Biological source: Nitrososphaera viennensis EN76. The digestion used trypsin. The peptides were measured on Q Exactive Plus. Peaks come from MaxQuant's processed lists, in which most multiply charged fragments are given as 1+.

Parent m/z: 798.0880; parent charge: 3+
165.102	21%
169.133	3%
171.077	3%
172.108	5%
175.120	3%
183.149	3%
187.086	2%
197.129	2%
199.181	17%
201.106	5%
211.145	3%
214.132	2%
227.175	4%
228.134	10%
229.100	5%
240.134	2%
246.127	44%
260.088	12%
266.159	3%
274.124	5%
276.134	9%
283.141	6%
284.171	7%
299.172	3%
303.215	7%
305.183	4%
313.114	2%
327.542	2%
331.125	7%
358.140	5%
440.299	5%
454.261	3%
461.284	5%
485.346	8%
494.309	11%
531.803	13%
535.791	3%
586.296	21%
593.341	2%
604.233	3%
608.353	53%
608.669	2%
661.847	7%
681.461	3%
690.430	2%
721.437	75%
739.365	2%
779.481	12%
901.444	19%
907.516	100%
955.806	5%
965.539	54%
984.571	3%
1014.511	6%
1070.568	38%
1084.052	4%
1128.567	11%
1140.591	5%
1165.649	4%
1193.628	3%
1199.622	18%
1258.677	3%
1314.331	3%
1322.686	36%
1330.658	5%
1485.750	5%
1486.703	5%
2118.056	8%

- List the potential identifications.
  {"ILGRPLEEGPMEYWIFRTGK": "very high, 99%"}

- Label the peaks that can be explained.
  y3 305.183, y4 461.284, y5 608.353, y6 721.437, y7 907.516, y7++ 454.261, y8 1070.568, y8++ 535.791, y9 1199.622, y10 1330.658, b2 227.175, b4 440.299, b7 779.481, b9 965.539, b10++ 531.803, b11 1193.628, b12 1322.686, b12++ 661.847, b13 1485.750, a2 199.181, a11 1165.649, internal PL-CO 183.149, internal PM-CO 201.106, internal PL 211.145, internal GR 214.132, internal PM 229.100

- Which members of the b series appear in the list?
  b2, b4, b7, b9, b10, b11, b12 and b13.

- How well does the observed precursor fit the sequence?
  Theoretical m/z = 798.0876, thus error = +0.5 ppm.